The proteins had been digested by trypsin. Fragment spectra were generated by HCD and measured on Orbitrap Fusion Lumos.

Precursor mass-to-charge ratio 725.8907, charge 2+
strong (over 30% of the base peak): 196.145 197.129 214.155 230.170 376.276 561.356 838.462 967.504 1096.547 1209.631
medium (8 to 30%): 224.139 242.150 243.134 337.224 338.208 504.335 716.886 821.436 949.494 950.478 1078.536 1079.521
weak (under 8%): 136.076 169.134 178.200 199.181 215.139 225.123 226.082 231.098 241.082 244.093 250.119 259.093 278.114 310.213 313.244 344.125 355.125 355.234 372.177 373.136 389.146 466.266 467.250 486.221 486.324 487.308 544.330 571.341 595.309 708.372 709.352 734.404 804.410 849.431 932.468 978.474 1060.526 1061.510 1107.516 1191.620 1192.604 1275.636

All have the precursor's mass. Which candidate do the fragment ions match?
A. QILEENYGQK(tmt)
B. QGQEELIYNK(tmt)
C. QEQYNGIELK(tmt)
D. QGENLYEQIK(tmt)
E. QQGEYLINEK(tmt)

Answer A: QILEENYGQK(tmt). Matches (b and y ions) = 9 for A, 1 for B, 1 for C, 1 for D and 1 for E.

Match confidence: almost certain
Interpreted peaks:
| m/z | ion |
|---|---|
| 136.08 | Y immonium |
| 214.16 | a2 |
| 215.14 | int LE-CO |
| 224.14 | b2-H2O |
| 225.12 | b2-NH3 |
| 226.08 | int EN-H2O |
| 230.17 | tag ion |
| 231.10 | int EE-CO |
| 241.08 | int EE-H2O |
| 242.15 | b2 |
| 243.13 | int LE |
| 244.09 | int EN |
| 250.12 | int NY-CO |
| 259.09 | int EE |
| 278.11 | int NY |
| 337.22 | b3-H2O |
| 338.21 | b3-NH3 |
| 355.13 | int EEN-H2O |
| 355.23 | b3 |
| 372.18 | int LEE |
| 373.14 | int EEN |
| 376.28 | y1 |
| 466.27 | b4-H2O |
| 467.25 | b4-NH3 |
| 486.22 | int LEEN |
| 486.32 | y2-H2O |
| 487.31 | y2-NH3 |
| 504.34 | y2 |
| 544.33 | y3-NH3 |
| 561.36 | y3 |
| 595.31 | b5-H2O |
| 709.35 | b6-H2O |
| 716.89 | prec-H2O++ |
| 821.44 | y5-NH3 |
| 838.46 | y5 |
| 949.49 | y6-H2O |
| 950.48 | y6-NH3 |
| 967.50 | y6 |
| 1078.54 | y7-H2O |
| 1079.52 | y7-NH3 |
| 1096.55 | y7 |
| 1191.62 | y8-H2O |
| 1192.60 | y8-NH3 |
| 1209.63 | y8 |